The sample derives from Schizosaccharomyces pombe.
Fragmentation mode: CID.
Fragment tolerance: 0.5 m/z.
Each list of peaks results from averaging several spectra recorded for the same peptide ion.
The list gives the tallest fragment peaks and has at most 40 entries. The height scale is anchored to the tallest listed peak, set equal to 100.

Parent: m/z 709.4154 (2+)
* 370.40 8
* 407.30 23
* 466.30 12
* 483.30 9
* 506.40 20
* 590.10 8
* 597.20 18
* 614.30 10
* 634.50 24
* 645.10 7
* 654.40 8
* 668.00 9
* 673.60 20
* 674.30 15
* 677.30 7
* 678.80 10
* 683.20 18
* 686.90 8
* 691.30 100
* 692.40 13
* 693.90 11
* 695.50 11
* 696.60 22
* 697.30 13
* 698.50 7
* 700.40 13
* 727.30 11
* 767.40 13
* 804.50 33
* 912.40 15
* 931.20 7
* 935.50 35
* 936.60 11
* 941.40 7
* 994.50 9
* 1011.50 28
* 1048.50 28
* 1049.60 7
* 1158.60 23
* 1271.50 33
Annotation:
407.30,y3 +FLK
506.40,y4 +V
634.50,y5 +Q
691.30,y6 +G
804.50,y7 +I
935.50,y8 +M
1048.50,y9 +L
370.40,b4
483.30,b5 +L
614.30,b6 +M
727.30,b7 +I
912.40,b9 +GQ
1011.50,b10 +V
1158.60,b11 +F
1271.50,b12 +L
466.30,b5-NH3
597.20,b6-NH3
767.40,b8-NH3
994.50,b10-NH3
674.30,y6-NH3 or y12++
700.40,precursor-H2O++
692.40,y6 isotope
936.60,y8 isotope
1049.60,y9 isotope
Top hit: ANALLMIGQVFLK - high
Elemental formula: C66H112N16O16S | Theoretical neutral mass: 1416.8163 Da | Matched intensity: 75% | Bond coverage: 9 of 12 | Organism: Schizosaccharomyces pombe